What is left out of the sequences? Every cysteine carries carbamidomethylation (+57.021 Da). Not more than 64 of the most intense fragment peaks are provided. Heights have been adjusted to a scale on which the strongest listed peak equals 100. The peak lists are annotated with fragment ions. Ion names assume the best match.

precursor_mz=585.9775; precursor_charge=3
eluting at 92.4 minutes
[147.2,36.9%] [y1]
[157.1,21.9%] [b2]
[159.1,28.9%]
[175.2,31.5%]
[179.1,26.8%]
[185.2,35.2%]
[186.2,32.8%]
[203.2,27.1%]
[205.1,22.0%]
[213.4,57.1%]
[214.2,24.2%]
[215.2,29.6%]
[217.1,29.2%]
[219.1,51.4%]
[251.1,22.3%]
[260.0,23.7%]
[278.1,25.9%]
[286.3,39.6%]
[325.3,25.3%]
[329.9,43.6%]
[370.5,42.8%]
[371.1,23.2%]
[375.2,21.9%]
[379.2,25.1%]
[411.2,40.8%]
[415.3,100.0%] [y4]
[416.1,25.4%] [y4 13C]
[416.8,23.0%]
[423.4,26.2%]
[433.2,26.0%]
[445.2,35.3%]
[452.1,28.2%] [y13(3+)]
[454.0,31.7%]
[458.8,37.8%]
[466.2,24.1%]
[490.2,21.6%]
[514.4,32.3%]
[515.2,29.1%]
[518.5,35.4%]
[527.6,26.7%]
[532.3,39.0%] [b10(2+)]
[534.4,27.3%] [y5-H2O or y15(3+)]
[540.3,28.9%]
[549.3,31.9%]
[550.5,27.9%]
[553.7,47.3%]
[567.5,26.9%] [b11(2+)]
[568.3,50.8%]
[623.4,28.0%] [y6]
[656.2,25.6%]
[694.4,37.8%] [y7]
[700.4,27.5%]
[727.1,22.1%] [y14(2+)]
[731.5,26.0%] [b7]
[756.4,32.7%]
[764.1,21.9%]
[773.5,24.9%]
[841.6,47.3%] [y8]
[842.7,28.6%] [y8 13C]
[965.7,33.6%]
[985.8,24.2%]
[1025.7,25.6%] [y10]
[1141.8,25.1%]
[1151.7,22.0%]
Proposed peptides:
  VGFVNVDALFAAHPGNK 99%
Modifications: none
Error: +0.2 ppm
Protein match: Cationic outer membrane protein OmpH, putative (DR_0989, Q9RVN8)
Residues: 49-65
Protein's organism: Deinococcus radiodurans
Measured neutral mass: 1754.911 Da

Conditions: Cleavage enzyme: trypsin. How were the ions fragmented? By HCD. Fragment masses are of low resolution, good to about 0.5 m/z.